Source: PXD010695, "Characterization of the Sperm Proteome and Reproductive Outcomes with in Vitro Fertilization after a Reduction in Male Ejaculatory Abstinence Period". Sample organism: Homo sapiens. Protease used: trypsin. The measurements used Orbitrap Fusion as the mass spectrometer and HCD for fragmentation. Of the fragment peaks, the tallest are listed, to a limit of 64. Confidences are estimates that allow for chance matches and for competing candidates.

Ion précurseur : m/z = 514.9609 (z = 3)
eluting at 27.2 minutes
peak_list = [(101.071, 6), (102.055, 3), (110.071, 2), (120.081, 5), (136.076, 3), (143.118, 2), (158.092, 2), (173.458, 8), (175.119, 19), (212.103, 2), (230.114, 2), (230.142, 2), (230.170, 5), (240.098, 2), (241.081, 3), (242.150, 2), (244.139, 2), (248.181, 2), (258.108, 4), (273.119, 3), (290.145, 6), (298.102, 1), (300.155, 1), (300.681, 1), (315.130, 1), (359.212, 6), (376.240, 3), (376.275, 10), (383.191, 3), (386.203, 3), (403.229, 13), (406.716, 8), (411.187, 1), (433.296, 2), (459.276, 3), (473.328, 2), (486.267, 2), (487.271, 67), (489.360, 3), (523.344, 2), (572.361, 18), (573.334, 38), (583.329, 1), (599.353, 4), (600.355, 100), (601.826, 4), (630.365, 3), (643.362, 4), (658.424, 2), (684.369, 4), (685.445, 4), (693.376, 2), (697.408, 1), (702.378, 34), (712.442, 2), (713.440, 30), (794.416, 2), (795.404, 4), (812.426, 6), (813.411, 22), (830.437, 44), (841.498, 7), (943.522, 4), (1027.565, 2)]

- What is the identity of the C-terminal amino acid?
  Residue: arginine (R).

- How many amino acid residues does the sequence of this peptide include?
  It has 11 residues.

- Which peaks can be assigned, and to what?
  y1 175.119
y2 290.145
y3 403.229
y5 573.334
y6 702.378
y7 830.437
y8 943.522
b1 359.212
b2 487.271
b3 600.355
b4 713.440
b5 841.498
b7 1027.565
y1-NH3 158.092
y2-NH3 273.119
y3-NH3 386.203
y6-H2O 684.369
y7-H2O 812.426
y7-NH3 813.411
y7-H2O(2+) 406.716
b3-NH3 583.329
a2 459.276
a3 572.361
a4 685.445
internal QE-CO 230.114
internal QE-H2O 240.098
internal QL 242.150
internal QE 258.108
internal EGL 300.155
internal QEG 315.130
immonium Q 101.071
immonium E 102.055
intact tag 230.170

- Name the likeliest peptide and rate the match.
  [+229.1629]-EQLIQEGLLDR
Confidence: very high, 99%

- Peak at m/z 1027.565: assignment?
  m/z 1027.565 is labelled b7, which refers to the first 7 residues (EQLIQEG), charge 1+.

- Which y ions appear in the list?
  y1, y2, y3, y5, y6, y7 and y8.